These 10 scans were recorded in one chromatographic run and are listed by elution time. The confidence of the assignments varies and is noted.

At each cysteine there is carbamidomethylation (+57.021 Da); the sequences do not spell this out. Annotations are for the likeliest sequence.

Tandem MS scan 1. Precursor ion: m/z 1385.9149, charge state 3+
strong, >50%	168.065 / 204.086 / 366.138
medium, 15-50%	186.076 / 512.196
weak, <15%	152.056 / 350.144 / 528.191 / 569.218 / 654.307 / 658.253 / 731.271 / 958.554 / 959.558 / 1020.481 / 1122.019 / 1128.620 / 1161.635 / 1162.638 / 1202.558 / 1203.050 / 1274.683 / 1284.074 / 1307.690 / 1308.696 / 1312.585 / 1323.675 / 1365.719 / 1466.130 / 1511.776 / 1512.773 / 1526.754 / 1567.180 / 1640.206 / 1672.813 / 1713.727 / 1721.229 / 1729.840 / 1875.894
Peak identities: none
Sequences that fit: no peptide assigned

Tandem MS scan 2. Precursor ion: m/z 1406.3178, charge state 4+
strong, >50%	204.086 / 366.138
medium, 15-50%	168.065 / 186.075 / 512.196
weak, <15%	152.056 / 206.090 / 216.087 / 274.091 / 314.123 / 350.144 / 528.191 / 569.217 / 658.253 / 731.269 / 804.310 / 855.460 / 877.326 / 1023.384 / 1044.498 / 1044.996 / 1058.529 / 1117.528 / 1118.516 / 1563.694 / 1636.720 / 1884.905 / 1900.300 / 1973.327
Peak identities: none
Sequences that fit: none found

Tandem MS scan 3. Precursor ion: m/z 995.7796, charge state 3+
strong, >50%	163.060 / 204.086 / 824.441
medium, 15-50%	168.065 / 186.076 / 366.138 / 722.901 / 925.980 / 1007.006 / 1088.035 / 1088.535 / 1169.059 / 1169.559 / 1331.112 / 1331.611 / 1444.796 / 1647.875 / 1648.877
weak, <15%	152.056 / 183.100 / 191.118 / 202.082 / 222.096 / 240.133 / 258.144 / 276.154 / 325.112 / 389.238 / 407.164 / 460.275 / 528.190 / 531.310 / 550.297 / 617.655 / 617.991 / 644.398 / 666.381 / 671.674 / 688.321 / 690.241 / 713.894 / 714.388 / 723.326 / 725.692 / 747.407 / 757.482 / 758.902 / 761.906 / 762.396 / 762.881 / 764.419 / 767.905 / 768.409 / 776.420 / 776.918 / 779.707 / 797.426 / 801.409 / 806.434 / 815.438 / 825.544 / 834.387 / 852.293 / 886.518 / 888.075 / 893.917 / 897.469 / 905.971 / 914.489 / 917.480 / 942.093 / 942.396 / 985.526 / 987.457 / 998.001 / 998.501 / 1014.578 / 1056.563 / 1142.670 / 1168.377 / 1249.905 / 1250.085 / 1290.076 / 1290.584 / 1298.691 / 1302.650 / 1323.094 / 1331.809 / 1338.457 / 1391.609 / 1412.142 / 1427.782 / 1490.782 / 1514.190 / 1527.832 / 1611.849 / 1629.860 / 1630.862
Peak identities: 276.154 y(2) +EK | 389.238 y(3) +L | 460.275 y(4) +A | 531.310 y(5) +A | 644.398 y(6) +L | 757.482 y(7) +I | 886.518 y(8) +E | 1014.578 y(9) +Q | 1142.670 y(10) +K | 202.082 b(2) +NS | 688.321 b(6) | 801.409 b(7) +I | 914.489 b(8) +L | 985.526 b(9) +A | 1056.563 b(10) +A | 1298.691 b(12) +LE | 258.144 y(2)-H2O | 897.469 b(8)-NH3 | 168.065 HexNAc-2H2O | 186.076 HexNAc-H2O | 204.086 HexNAc | 366.138 HexHexNAc | 528.190 Hex2HexNAc | 617.655 Y2+++ | 671.674 Y3+++ | 722.901 Y0++ | 725.692 Y4+++ | 779.707 Y5+++ | 824.441 Y1++ | 925.980 Y2++ | 1007.006 Y3++ | 1088.035 Y4++ | 1169.059 Y5++ | 1444.796 Y0 | 1647.875 Y1 | 617.991 Y2+++ 13C | 1088.535 Y4++ 13C | 1169.559 Y5++ 13C | 1648.877 Y1 13C
Sequences that fit: {"NSTKQEILAALEK with an N-glycan of about 1541 Da, composition not settled": "probable, 90%"}

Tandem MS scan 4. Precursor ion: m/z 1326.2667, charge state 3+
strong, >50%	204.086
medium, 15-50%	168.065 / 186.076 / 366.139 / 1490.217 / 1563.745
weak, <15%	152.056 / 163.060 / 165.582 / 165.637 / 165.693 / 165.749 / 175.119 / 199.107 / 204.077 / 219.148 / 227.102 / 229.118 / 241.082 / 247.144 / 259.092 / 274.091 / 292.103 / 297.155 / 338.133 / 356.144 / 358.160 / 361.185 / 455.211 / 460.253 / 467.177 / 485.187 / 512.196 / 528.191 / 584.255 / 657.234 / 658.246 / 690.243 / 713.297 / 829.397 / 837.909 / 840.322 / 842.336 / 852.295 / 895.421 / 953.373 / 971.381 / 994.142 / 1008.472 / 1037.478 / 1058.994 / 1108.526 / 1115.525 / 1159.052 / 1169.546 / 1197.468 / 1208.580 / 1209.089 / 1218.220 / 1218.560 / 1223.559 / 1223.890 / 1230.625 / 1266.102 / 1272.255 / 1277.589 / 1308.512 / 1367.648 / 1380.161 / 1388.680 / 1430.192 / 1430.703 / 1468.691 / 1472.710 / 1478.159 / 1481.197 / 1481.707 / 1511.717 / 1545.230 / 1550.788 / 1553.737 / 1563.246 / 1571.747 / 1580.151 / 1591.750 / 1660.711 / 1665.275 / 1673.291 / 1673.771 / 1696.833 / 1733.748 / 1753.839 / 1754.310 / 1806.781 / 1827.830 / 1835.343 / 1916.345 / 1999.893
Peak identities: 175.119 y(1) +R | 1230.625 y(11) | 837.909 y(14)++ +QCR | 895.421 y(15)++ +D | 1008.472 y(17)++ +PE | 1058.994 y(18)++ +T | 1108.526 y(19)++ +V | 1159.052 y(20)++ +T | 1208.580 y(21)++ +V | 247.144 b(2) +FV | 361.185 b(3) +N | 460.253 b(4) +V | 829.397 y(14)-NH3++ | 219.148 a(2) | 168.065 HexNAc-2H2O | 186.076 HexNAc-H2O | 204.086 HexNAc | 366.139 HexHexNAc | 512.196 HexHexNAcFuc | 528.191 Hex2HexNAc | 1115.525 Y3+++ | 1169.546 Y4+++ | 1223.559 Y5+++ | 1388.680 Y0++ | 1490.217 Y1++ | 1563.246 Y1+Fuc++ | 1591.750 Y2++ | 199.107 int TP | 227.102 int PE | 1209.089 y(21)++ 13C | 1223.890 Y5+++ 13C | 1563.745 Y1+Fuc++ 13C
Sequences that fit: {"FVNVTVTPEDQCRPNNVCTGVLTR, glycosylated (about 1200 Da of glycan, composition uncertain)": "probable, 90%"}

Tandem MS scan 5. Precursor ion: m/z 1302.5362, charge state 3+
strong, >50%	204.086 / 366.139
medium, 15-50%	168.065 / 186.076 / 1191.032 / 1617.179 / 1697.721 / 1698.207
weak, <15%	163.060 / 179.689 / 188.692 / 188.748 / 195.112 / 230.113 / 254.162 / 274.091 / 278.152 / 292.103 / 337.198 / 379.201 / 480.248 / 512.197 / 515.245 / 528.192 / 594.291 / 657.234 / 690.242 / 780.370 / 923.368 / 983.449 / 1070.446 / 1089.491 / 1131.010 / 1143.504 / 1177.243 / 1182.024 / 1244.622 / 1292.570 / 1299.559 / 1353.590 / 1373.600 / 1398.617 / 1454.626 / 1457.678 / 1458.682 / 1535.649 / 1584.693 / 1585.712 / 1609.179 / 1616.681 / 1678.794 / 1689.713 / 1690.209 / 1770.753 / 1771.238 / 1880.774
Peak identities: 278.152 y(2) +MK | 379.201 y(3) +T | 480.248 y(4) +T | 594.291 y(5) +N | 780.370 y(6) +W | 923.368 b(8) | 1070.446 b(9) +F | 1299.559 b(11) +TQ | 1398.617 b(12) +V | 1584.693 b(13) +W | 168.065 HexNAc-2H2O | 186.076 HexNAc-H2O | 204.086 HexNAc | 366.139 HexHexNAc | 512.197 HexHexNAcFuc | 528.192 Hex2HexNAc | 1089.491 Y0++ | 1191.032 Y1++ | 1292.570 Y2++ | 1373.600 Y3++ | 1454.626 Y4++ | 1535.649 Y5++ | 230.113 int TQ
Sequences that fit: {"KDYGSQEDFTQVWNTTMK with an N-glycan of about 1728 Da, composition not settled": "probable, 90%"}

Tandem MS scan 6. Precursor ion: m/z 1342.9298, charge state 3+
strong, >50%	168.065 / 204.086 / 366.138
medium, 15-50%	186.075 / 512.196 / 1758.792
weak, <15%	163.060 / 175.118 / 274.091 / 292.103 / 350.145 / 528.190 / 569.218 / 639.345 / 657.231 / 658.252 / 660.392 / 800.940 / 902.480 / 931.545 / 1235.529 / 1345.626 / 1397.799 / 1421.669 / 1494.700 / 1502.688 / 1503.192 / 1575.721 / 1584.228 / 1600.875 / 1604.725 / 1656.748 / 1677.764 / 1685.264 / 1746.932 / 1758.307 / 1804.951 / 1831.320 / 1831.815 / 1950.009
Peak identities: 660.392 y(6) | 931.545 y(9) +TAV | 639.345 b(7) | 168.065 HexNAc-2H2O | 186.075 HexNAc-H2O | 204.086 HexNAc | 274.091 NeuAc-H2O | 292.103 NeuAc | 366.138 HexHexNAc | 512.196 HexHexNAcFuc | 528.190 Hex2HexNAc | 657.231 HexHexNAcNeuAc | 800.940 Y1++ | 902.480 Y2++ | 1397.799 Y0 | 1600.875 Y1 | 1746.932 Y1+Fuc | 1950.009 Y2+Fuc
Sequences that fit: {"VPGN[+2627.9465]VTAVLGETLK isolated at M+1": "probable, 90%"}
Chemical formula: C163H273N23O92 | Bonds covered: 3 of 13 | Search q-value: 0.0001

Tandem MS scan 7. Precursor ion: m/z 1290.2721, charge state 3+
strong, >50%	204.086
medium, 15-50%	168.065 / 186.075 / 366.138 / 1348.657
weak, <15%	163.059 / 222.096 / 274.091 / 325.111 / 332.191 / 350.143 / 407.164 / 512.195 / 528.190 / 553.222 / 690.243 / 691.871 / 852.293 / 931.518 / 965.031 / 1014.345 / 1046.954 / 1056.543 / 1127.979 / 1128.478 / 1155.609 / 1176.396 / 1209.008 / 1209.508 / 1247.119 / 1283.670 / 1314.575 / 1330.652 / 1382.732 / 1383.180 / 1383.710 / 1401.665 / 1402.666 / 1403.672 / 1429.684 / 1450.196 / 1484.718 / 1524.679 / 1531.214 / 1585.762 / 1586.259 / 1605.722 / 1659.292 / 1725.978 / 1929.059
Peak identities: none
Sequences that fit: unassigned

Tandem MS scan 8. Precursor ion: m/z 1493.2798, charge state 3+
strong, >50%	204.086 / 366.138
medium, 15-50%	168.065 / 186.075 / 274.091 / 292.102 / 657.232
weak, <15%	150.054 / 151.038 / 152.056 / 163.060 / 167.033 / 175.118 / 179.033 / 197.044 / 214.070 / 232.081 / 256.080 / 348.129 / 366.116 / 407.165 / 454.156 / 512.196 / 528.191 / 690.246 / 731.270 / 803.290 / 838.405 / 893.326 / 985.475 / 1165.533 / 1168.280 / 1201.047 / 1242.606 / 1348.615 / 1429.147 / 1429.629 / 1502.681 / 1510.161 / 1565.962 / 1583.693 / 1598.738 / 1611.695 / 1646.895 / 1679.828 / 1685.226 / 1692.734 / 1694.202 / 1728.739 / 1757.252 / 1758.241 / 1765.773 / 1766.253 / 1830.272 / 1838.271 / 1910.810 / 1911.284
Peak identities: 175.118 y(1) +R | 838.405 y(7) | 985.475 y(8) +F | 1242.606 y(11) +SAV | 1598.738 y(15) | 168.065 HexNAc-2H2O | 186.075 HexNAc-H2O | 204.086 HexNAc | 274.091 NeuAc-H2O | 292.102 NeuAc | 366.138 HexHexNAc | 512.196 HexHexNAcFuc | 528.191 Hex2HexNAc | 657.232 HexHexNAcNeuAc | 1165.533 Y1++ | 1510.161 Y5++
Sequences that fit: {"EN[+2350.8304]LTAPGSDSAVFFEQGTTR": "probable, 90%"}
Chemical formula: C181H285N31O99 | Precursor error: -1.0 ppm | Bonds covered: 5 of 19 | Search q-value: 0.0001

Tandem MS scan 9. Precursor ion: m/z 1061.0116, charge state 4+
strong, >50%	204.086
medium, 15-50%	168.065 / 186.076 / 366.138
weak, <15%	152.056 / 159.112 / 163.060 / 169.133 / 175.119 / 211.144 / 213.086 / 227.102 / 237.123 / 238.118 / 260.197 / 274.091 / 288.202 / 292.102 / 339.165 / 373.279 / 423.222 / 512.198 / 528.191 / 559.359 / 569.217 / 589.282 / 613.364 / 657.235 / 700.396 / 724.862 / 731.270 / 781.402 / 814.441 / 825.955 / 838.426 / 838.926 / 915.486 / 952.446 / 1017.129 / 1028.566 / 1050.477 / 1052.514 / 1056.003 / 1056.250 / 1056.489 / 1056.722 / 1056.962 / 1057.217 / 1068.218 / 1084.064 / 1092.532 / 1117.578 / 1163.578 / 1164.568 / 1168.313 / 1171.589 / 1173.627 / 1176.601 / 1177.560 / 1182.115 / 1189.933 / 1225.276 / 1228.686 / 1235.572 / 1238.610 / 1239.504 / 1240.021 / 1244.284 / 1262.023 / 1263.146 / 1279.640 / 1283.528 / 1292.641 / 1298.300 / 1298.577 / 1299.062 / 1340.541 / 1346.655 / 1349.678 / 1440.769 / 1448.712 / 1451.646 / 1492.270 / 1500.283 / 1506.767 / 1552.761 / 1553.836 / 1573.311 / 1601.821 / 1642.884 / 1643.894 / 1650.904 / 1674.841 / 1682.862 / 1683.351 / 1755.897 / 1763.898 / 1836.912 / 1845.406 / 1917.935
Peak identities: 175.119 y(1) +R | 288.202 y(2) +L | 613.364 y(5) +PVE | 700.396 y(6) +S | 814.441 y(7) +N | 915.486 y(8) +T | 1028.566 y(9) +L | 1228.686 y(11) +TV | 1553.836 y(14) +PEV | 1650.904 y(15) +P | 825.955 y(15)++ | 1182.115 b(22)-NH3++ | 168.065 HexNAc-2H2O | 186.076 HexNAc-H2O | 204.086 HexNAc | 366.138 HexHexNAc | 512.198 HexHexNAcFuc | 528.191 Hex2HexNAc | 1068.218 Y2+++ | 1500.283 Y1++ | 1573.311 Y1+Fuc++ | 1601.821 Y2++ | 1674.841 Y2+Fuc++ | 1682.862 Y3++ | 211.144 int PI | 227.102 int PE | 423.222 int VPPE | 1683.351 Y3++ 13C
Sequences that fit: {"RSNYTPITNVPPEVTVLTNSPVELR with an N-glycan of about 1445 Da, composition not settled": "probable, 90%"}

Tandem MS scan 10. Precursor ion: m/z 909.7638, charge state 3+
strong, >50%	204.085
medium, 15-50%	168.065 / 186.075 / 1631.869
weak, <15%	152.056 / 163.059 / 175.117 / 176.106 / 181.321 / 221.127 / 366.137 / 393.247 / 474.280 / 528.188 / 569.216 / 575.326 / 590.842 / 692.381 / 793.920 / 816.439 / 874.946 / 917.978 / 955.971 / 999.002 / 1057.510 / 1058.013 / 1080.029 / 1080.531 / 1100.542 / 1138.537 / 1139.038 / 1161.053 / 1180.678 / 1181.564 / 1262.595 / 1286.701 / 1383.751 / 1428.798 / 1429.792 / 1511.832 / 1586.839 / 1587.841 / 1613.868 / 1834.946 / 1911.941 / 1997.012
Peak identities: 175.117 y(1) +R | 474.280 y(3) +WL | 575.326 y(4) +T | 1180.678 y(10) | 590.842 y(10)++ | 221.127 a(2) | 168.065 HexNAc-2H2O | 186.075 HexNAc-H2O | 204.085 HexNAc | 366.137 HexHexNAc | 528.188 Hex2HexNAc | 816.439 Y1++ | 917.978 Y2++ | 999.002 Y3++ | 1080.029 Y4++ | 1161.053 Y5++ | 1428.798 Y0 | 1631.869 Y1 | 1834.946 Y2 | 1997.012 Y3 | 393.247 int PPVV | 1080.531 Y4++ 13C | 1429.792 Y0 13C
Sequences that fit: {"FTPPVVN[+1298.4760]VTWLR": "probable, 90%"}
Chemical formula: C119H187N21O51 | Precursor error: +0.4 ppm | Bonds covered: 4 of 11 | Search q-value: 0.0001

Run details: Proteins digested either in solution (ISD) or by protein aggregation capture (PAC); optional plasma pretreatments coded SMSC and RPR; LC-MS/MS proteomics. The proteins were cleaved with trypsin. The spectra were recorded with HCD fragmentation.